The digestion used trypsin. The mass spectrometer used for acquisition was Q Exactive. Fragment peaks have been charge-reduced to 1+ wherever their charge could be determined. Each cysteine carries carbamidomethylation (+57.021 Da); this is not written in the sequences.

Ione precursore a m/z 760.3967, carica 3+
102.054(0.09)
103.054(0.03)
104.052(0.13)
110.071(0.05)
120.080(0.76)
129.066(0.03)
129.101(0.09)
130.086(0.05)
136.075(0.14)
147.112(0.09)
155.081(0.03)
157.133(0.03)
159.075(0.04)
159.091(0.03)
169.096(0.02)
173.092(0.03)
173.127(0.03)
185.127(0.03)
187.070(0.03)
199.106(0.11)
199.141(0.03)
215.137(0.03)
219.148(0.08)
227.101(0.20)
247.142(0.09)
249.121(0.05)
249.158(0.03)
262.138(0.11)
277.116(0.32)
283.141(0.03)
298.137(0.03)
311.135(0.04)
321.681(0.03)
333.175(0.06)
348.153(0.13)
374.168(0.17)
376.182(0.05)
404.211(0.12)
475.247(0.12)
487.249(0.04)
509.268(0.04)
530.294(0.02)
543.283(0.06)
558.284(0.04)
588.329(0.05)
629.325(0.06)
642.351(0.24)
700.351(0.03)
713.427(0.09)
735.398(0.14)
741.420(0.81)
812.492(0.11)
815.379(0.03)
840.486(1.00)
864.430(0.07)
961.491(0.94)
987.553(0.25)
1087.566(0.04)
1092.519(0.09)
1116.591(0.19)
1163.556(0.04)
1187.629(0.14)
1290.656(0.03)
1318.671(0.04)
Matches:
1. RLGSEVVVFEAMPEFLAAADK: 0.99
Modified residues: none
Formula: C103H163N25O31S
Calculated monoisotopic mass: 2278.1668 Da
Precursor error: +0.7 ppm
Share of listed intensity explained: 90%
Measured neutral mass: 2278.168 Da
Interpreted peaks: 102.054 [imm. E], 104.052 [imm. M], 120.080 [imm. F], 129.101 [y1-H2O], 130.086 [y1-NH3], 147.112 [y1], 157.133 [internal LA-CO], 159.075 [internal AD-CO], 185.127 [internal LA], 187.070 [internal AD], 199.106 [internal PE-CO], 199.141 [internal VV], 219.148 [internal VF-CO], 227.101 [internal PE], 247.142 [internal VF], 249.121 [internal FE-CO], 262.138 [y2], 277.116 [internal FE], 321.681 [b6 2+], 333.175 [y3], 348.153 [internal FEA], 374.168 [internal PEF], 376.182 [internal VFE], 404.211 [y4], 475.247 [y5], 487.249 [internal PEFL], 543.283 [b5], 558.284 [internal PEFLA], 588.329 [y6], 629.325 [internal PEFLAA], 642.351 [b6], 713.427 [a7], 735.398 [y7], 741.420 [b7], 812.492 [a8], 840.486 [b8], 864.430 [y8], 961.491 [y9], 987.553 [b9], 1116.591 [b10], 1163.556 [y11], 1187.629 [b11], 1318.671 [b12]